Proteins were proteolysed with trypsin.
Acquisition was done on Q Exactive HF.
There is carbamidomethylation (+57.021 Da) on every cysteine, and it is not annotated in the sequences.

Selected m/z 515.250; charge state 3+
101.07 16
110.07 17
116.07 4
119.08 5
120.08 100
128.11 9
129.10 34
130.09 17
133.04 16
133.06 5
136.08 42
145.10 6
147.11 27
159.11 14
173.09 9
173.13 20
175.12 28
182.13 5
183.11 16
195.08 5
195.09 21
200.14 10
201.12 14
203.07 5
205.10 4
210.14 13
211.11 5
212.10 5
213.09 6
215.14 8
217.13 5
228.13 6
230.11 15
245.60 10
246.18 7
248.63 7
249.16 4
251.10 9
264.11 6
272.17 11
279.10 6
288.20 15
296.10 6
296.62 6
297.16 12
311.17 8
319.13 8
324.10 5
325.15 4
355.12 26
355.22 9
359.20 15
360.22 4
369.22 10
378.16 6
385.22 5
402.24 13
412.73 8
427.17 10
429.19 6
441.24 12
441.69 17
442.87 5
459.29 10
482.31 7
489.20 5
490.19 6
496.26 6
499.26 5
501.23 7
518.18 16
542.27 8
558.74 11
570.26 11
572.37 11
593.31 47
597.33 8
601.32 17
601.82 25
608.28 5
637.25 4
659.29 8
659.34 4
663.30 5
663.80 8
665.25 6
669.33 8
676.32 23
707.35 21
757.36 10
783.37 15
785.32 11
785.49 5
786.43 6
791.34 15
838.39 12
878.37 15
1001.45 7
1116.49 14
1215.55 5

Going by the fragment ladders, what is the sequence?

Converting the precursor at m/z 515.250 (3+) to neutral mass gives 1542.728 Da.

y-ion ladder, read starting at the C-terminus, from H2O plus a proton (19.018):
y1 175.12: +156.10 = R
y2 272.17: +97.05 = P
y3 359.20: +87.03 = S
y4 496.26: +137.06 = H
y5 593.31: +97.05 = P
y6 707.35: +114.04 = N
y7 838.39: +131.04 = M
y8 1001.45: +163.06 = Y
y9 1116.49: +115.04 = D
y10 1215.55: +99.06 = V
Between the last y ion and the whole peptide (MH+): 328.19 = unidentified residues

Result: <gap 328.19>VDYMNPHSPR, incomplete where a mass is shown.

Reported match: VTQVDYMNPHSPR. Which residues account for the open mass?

328.19 = VTQ (calculated 328.175)
Calculated mass 1542.725 Da; observed 1542.728 Da.

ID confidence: very strong, 99%
Annotation: y5 = 593.31 | imm Y = 136.08 | y1 = 175.12 | y6 = 707.35 | a2 = 173.13 | imm H = 110.07 | b2-18 = 183.11 | imm Q = 101.07 | y3 = 359.20 | y9 = 1116.49 | b2 = 201.12 | y7 = 838.39 | y5^2+ = 297.16 | y9^2+ = 558.74 | y2 = 272.17 | y11-17^2+ = 663.80 | b3-18 = 311.17 | y8 = 1001.45 | y4^2+ = 248.63 | y8^2+ = 501.23 | VDY internal = 378.16 | y4 = 496.26 | y10^2+ = 608.28 | y11-18^2+ = 663.30 | y10 = 1215.55